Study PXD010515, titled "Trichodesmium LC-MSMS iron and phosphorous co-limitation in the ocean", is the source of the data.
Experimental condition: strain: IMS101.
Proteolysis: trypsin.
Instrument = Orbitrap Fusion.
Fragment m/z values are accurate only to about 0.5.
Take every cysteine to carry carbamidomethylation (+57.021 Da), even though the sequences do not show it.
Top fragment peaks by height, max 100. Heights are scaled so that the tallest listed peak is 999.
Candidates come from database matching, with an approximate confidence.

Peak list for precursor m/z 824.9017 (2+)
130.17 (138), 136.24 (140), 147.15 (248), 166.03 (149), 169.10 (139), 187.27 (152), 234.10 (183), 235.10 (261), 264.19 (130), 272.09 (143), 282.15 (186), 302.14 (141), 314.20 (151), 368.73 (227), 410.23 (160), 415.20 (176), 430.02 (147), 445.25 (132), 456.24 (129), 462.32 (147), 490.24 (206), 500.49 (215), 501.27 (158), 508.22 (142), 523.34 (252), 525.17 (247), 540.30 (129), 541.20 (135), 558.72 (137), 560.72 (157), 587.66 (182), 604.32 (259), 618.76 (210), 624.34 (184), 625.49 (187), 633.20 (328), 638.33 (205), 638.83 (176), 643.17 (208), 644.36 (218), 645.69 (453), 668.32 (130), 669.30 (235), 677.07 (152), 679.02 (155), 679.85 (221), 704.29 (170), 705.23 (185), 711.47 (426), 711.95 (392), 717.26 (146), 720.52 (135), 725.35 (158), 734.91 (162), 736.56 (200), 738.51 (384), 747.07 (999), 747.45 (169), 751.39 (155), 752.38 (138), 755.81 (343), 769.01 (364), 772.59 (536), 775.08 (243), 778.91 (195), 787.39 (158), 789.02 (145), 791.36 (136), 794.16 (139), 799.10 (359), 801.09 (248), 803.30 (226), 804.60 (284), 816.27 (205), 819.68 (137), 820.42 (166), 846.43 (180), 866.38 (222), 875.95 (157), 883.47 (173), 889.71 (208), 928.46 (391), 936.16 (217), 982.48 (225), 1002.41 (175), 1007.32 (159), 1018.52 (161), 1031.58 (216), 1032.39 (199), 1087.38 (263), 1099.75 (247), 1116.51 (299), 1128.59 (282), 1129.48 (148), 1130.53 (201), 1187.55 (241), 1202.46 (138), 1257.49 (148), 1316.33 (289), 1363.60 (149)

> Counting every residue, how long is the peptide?
15 amino acid residues.

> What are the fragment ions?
{"147.15": "y1 +K", "234.10": "y2 +S", "462.32": "y4 +EV", "604.32": "y6 +AA", "866.38": "y8 +YV", "1128.59": "y10 +FD", "633.20": "y11++ +H", "668.32": "b6", "1116.51": "b10", "1187.55": "b11 +A", "445.25": "y4-NH3", "169.10": "b2-NH3", "928.46": "b8-H2O", "1129.48": "y10 isotope"}

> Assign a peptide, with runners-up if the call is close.
GQTPHFDYVAAEVSK 99%